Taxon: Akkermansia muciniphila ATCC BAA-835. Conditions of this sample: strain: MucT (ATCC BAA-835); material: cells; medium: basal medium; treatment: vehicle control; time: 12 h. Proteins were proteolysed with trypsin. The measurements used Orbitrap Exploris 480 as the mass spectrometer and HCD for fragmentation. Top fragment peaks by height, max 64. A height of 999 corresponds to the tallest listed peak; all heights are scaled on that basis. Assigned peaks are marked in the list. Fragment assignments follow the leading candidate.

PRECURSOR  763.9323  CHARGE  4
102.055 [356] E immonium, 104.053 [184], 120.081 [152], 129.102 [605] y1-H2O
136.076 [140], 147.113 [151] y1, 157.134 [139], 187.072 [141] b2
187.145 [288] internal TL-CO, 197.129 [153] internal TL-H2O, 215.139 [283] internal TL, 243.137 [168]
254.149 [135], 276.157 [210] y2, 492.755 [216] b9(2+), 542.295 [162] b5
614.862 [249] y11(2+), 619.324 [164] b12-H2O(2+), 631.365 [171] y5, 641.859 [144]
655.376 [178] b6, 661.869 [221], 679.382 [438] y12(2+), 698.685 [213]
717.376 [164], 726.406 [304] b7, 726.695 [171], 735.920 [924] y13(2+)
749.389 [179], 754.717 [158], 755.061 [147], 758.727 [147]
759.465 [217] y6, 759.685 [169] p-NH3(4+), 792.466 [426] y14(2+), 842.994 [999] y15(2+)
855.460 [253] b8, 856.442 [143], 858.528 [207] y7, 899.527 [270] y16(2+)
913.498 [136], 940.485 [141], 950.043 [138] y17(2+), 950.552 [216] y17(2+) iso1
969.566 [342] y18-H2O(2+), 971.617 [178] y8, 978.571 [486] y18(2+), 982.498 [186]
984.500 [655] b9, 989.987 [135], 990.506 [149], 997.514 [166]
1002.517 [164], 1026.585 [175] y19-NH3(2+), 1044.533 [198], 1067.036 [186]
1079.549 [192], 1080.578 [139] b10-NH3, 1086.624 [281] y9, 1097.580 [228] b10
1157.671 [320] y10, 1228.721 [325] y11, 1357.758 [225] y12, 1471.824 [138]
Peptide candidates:
- ADINKIAEELGTLTILEAADLVKLLEEK [99%]
PTMs: none
Calculated mass: 3051.6955 Da
Precursor error: +1.5 ppm
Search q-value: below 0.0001
Observed mass: 3051.700 Da